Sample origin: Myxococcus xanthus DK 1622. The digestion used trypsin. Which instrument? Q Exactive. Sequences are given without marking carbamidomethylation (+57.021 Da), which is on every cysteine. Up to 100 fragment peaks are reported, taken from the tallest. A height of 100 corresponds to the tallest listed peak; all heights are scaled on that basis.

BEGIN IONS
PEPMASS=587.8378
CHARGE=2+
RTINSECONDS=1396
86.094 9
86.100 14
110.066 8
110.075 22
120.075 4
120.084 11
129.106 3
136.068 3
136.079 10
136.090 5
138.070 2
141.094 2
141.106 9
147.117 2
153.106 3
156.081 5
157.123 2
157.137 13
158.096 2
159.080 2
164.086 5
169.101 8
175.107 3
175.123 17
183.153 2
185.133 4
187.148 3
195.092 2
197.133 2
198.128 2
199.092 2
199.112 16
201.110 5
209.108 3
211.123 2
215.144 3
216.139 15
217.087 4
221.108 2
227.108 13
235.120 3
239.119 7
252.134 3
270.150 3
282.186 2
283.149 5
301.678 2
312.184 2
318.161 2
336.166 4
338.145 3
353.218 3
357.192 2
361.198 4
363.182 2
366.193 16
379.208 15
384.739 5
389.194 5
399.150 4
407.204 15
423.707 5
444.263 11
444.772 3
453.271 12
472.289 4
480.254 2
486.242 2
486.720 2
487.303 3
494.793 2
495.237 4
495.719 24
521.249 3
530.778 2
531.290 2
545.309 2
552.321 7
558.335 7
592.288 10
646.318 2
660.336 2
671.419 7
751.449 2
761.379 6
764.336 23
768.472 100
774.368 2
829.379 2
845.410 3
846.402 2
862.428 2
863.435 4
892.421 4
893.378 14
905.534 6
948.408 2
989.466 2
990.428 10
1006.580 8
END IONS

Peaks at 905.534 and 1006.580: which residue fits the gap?
The spacing comes out at 101.046. That corresponds to threonine (T), residue mass 101.048.

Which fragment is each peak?
768.472 [y8], 407.204 [b4], 379.208 [a4], 453.271 [y9^2], 1006.580 [y10], 558.335 [y6], 671.419 [y7], 552.321 [y11^2], 905.534 [y9], 389.194 [b4-H2O], 384.739 [y8^2], 336.166 [int PTH], 353.218 [int PLAA], 487.303 [y5], 252.134 [b3-H2O], 486.242 [b5-H2O], 751.449 [y8-NH3], 494.793 [y10-H2O^2]

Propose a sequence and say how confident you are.
APTHPLAAVAAR
Reliability: firm, 99%
Could also be: none

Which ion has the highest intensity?
That's y8 at m/z 768.472, in other words the last 8 residues (PLAAVAAR), charge 1+.

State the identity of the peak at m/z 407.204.
At m/z 407.204 the ion is b4, which denotes the first 4 residues (APTH), charge 1+.